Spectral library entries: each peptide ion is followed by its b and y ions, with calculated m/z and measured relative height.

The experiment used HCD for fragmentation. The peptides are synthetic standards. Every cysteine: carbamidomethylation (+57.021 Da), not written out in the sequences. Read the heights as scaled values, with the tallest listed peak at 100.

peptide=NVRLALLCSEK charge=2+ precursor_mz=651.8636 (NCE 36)
147.113	58	y(1)
214.119	8	b(2)
276.155	21	y(2)
277.674	3	b(5) 2+
334.216	7	b(6) 2+
363.187	39	y(3)
370.220	18	b(3)
390.758	7	b(7) 2+
470.773	1	b(8) 2+
483.304	5	b(4)
523.218	37	y(4)
545.308	3	y(9) 2+
554.341	29	b(5)
594.842	1	y(10) 2+
636.302	14	y(5)
667.425	100	b(6)
749.386	8	y(6)
780.509	93	b(7)
820.423	11	y(7)
933.507	11	y(8)
940.540	25	b(8)
1027.572	18	b(9)
1089.609	4	y(9)
1156.614	29	b(10)

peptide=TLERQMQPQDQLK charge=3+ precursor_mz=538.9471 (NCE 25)
147.113	6	y(1)
215.139	20	b(2)
314.674	2	b(5) 2+
364.701	29	y(6) 2+
380.195	5	b(6) 2+
388.255	1	y(3)
444.224	22	b(7) 2+
503.282	5	y(4)
628.341	10	b(5)
631.341	4	y(5)
636.330	6	y(10) 2+
678.322	1	b(11) 2+
700.851	77	y(11) 2+
728.394	100	y(6)
734.864	2	b(12) 2+
757.393	6	y(12) 2+
759.382	20	b(6)
856.452	3	y(7)
887.440	17	b(7)

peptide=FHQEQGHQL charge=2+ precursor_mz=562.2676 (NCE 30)
132.102	1	y(1)
260.160	12	y(2)
285.135	100	b(2)
397.219	7	y(3)
413.193	20	b(3)
420.204	1	y(7) 2+
432.691	16	b(7) 2+
454.241	9	y(4)
488.733	55	y(8) 2+
496.720	48	b(8) 2+
542.236	8	b(4)
582.299	7	y(5)
670.294	6	b(5)
711.342	16	y(6)
727.316	9	b(6)
839.401	42	y(7)
864.375	22	b(7)
976.460	1	y(8)

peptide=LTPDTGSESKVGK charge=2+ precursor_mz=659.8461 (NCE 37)
147.113	16	y(1)
204.134	47	y(2)
215.139	39	b(2)
303.203	20	y(3)
431.298	17	y(4)
446.740	13	y(9) 2+
518.330	36	y(5)
552.780	96	y(11) 2+
603.304	14	y(12) 2+
647.372	19	y(6)
734.404	22	y(7)
791.426	58	y(8)
892.473	100	y(9)
1007.500	79	y(10)
1104.553	48	y(11)

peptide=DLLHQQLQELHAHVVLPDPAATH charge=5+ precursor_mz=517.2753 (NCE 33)
156.077	100	y(1)
229.118	13	b(2)
240.134	7	b(4) 2+
248.629	90	y(5) 2+
257.124	27	y(2)
328.162	32	y(3)
354.669	13	y(7) 2+
368.193	2	b(6) 2+
399.199	37	y(4)
411.211	1	y(8) 2+
424.735	2	b(7) 2+
479.261	9	b(4)
488.764	1	b(8) 2+
496.251	68	y(5)
521.939	14	b(13) 3+
554.962	12	b(14) 3+
587.985	9	b(15) 3+
607.320	5	b(5)
611.278	5	y(6)
614.328	1	y(12) 2+
625.679	2	b(16) 3+
659.350	2	y(18) 3+
678.357	7	b(11) 2+
696.373	4	b(18) 3+
708.331	12	y(7)
713.875	11	b(12) 2+
735.378	9	b(6)
782.405	56	b(13) 2+
831.939	31	b(14) 2+
848.462	2	b(7)
881.473	27	b(15) 2+
920.484	1	y(9)
938.015	6	b(16) 2+
1218.648	1	b(10)

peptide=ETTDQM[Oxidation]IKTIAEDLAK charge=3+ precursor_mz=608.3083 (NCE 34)
147.113	96	y(1)
218.150	41	y(2)
231.098	13	b(2)
331.234	26	y(3)
446.261	24	y(4)
482.226	8	b(8) 2+
494.787	20	y(9) 2+
575.304	25	y(5)
624.847	23	y(11) 2+
646.341	100	y(6)
688.876	21	y(12) 2+
746.390	63	y(13) 2+
759.425	37	y(7)
796.914	44	y(14) 2+
860.472	68	y(8)
988.567	25	y(9)
1101.651	10	y(10)

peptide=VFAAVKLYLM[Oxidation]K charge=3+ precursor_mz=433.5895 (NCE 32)
147.113	64	y(1)
247.144	28	b(2)
294.148	29	y(2)
318.181	9	b(3)
389.218	12	b(4)
406.241	35	y(6) 2+
407.232	19	y(3)
455.775	19	y(7) 2+
491.294	35	y(8) 2+
526.812	100	y(9) 2+
570.296	33	y(4)
600.346	56	y(10) 2+
683.380	48	y(5)
811.475	38	y(6)
892.529	9	b(8)
910.543	13	y(7)
981.580	13	y(8)

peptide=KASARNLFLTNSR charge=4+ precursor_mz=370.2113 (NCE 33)
175.119	100	y(1)
200.139	10	b(2)
257.658	6	b(5) 2+
262.151	40	y(2)
314.680	28	b(6) 2+
371.222	60	b(7) 2+
376.194	93	y(3)
444.756	33	b(8) 2+
477.242	84	y(4)
501.298	2	b(9) 2+
514.310	9	b(5)
590.326	17	y(5)
628.353	6	b(6)
741.437	10	b(7)
888.505	7	b(8)

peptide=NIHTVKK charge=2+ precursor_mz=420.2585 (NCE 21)
147.113	34	y(1)
228.134	29	b(2)
275.208	7	y(2)
306.695	35	y(5) 2+
363.237	20	y(6) 2+
365.193	18	b(3)
374.276	4	y(3)
466.241	7	b(4)
475.324	21	y(4)
565.309	18	b(5)
612.383	100	y(5)
693.404	18	b(6)
725.467	2	y(6)